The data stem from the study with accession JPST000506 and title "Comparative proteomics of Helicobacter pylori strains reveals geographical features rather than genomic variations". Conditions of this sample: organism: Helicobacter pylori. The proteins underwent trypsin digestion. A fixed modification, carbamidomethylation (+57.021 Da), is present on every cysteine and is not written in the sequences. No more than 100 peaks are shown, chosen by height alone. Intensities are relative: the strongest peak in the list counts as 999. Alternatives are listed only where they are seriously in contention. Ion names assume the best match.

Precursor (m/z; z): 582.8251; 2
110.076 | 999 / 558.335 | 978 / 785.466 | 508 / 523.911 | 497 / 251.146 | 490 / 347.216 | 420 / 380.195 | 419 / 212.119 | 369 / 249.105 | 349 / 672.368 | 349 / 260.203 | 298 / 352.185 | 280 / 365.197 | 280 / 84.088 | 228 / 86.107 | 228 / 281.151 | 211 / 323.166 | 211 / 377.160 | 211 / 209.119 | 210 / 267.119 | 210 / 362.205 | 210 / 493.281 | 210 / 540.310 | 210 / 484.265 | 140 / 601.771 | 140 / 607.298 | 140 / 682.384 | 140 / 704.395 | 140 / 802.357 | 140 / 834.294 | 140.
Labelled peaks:
y2	260.203
y6	558.335
y7	672.368
y8	785.466
b3	380.195
b4	493.281
y6-H2O	540.310
int HLN	365.197
Hits:
1. LEHLNPGGSIK, fairly confident
Error: +5.0 ppm | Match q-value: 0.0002 | Observed mass: 1163.636 Da | Order not shown by the fragments: L1-H3, P6-S9, I10-K11